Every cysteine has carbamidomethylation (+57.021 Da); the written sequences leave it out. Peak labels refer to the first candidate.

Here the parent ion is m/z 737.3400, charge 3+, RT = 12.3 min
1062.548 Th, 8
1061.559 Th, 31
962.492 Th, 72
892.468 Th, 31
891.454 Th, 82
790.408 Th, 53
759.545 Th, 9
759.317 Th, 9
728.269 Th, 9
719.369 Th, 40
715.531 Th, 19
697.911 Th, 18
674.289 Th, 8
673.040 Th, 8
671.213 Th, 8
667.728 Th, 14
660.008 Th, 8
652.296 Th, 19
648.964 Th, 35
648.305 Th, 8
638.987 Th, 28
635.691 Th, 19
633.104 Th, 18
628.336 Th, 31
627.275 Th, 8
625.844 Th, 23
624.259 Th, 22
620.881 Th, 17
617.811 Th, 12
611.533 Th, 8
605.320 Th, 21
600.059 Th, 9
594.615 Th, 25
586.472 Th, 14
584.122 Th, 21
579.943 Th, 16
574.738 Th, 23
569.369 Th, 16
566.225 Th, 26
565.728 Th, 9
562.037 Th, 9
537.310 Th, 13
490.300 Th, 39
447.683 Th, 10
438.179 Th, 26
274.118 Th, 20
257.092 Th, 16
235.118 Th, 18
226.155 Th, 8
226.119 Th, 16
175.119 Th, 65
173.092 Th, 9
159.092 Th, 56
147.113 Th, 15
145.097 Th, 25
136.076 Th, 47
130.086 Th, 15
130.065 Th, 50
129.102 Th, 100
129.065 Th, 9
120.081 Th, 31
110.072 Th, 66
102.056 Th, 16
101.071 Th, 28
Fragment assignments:
| m/z | ion |
|---|---|
| 175.119 | y1 |
| 490.300 | y4 |
| 605.320 | y5 |
| 719.369 | y6 |
| 790.408 | y7 |
| 891.454 | y8 |
| 962.492 | y9 |
| 1061.559 | y10 |
| 274.118 | b2 |
| 627.275 | b5-H2O |
| 566.225 | b9-H2O^2+ |
| 101.071 | Imm-Q |
| 110.072 | Imm-H |
| 159.092 | Imm-W |
Candidate: WSPHHN[Deamidated]CTQVATANDTTLR
Reliability: 50%
Not ruled out: WSPHHNCTQ[Deamidated]VATANDTTLR, 25%; WSPHHNCTQVATANDTTLR via the M+1 peak, 25%
Protein match: EARP and GARP complex-interacting protein 1 (EIPR1, Q53HC9)
Taxon: Homo sapiens
Observed mass: 2208.998 Da

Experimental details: Taxonomy: Homo sapiens. Proteins were proteolysed with trypsin. Fragmentation = HCD.